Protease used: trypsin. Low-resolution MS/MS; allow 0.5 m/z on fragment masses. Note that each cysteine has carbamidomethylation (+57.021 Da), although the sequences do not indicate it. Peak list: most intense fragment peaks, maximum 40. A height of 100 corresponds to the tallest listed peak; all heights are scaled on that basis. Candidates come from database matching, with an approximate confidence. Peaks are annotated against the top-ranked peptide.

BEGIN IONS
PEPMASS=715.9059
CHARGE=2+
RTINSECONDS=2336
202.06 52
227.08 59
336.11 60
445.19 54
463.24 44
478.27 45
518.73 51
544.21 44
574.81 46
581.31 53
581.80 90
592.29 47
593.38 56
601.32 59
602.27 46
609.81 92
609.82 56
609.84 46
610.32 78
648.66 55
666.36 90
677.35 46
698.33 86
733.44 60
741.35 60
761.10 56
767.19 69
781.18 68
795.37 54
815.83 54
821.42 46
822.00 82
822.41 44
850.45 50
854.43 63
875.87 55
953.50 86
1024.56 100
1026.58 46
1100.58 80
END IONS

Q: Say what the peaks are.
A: 478.27 (y4) | 733.44 (y7 +GVV) | 1024.56 (y10 +GSF) | 581.31 (y11^2 +H) | 609.81 (y12^2 +G) | 666.36 (y13^2 +I) | 698.33 (b7) | 854.43 (b9 +GV) | 953.50 (b10 +V) | 1100.58 (b11 +F)

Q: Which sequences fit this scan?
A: VIGHGSFGVVFLAK, near certain, 99%

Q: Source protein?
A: Protein kinase A (B5THA3), residues 75 to 88.